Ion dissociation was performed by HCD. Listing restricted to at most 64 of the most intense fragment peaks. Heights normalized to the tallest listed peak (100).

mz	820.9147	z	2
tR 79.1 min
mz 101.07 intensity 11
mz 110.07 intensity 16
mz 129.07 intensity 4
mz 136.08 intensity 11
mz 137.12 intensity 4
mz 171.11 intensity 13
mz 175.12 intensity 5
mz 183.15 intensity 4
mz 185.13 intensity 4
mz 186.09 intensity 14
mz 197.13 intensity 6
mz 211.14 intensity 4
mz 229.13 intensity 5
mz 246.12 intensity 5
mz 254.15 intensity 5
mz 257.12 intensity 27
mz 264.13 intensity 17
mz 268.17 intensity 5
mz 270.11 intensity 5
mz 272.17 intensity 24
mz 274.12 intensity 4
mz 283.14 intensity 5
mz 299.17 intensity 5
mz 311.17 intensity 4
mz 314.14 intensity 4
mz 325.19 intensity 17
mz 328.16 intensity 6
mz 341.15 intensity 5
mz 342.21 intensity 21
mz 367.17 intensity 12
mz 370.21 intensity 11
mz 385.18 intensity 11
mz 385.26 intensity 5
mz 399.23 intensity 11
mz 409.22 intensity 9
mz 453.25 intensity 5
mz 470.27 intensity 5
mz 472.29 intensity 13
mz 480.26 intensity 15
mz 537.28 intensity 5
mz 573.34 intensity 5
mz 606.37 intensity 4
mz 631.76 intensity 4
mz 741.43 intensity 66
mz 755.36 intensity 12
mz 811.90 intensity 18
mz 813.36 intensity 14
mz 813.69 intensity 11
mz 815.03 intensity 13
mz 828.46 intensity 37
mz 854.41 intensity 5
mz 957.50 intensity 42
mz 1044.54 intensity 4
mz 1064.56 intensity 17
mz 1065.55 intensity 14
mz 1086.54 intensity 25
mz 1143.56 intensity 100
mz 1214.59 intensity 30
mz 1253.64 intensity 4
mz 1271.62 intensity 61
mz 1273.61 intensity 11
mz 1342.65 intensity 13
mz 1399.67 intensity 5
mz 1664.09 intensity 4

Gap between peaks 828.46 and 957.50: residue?
The two peaks differ by 129.04; this matches glutamate (E), residue mass 129.04.

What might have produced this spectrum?
1. LGAGAGAGEESPATSLPR | 99%

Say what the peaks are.
ion	m/z
int. GA-CO	101.07
int. GA	129.07
b2+	171.11
y1+	175.12
int. LP-CO	183.15
int. GAG	186.09
int. LP	211.14
int. GAGA	257.12
y2+	272.17
b4+	299.17
a5+	342.21
b5+	370.21
y3+	385.26
b6-H2O+	409.22
y4+	472.29
b7-H2O+	480.26
b8-H2O+	537.28
y5+	573.34
y7+	741.43
y17-H2O++	755.36
precursor-H2O++	811.90
b10+	813.36
y8+	828.46
y9+	957.50
y10+	1086.54
y11+	1143.56
y12+	1214.59
y13+	1271.62
y14+	1342.65
y15+	1399.67

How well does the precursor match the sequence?
From the calculated m/z, 820.9156, an error of -1.0 ppm follows.

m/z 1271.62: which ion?
Identity of m/z 1271.62: y13+ - the last 13 residues (GAGEESPATSLPR), charge 1+.

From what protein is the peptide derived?
Membrane-associated progesterone receptor component 2 (PGRMC2, O15173), residues 80 to 97.

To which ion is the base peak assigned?
At m/z 1143.56: y11+, corresponding to the last 11 residues (GEESPATSLPR), charge 1+.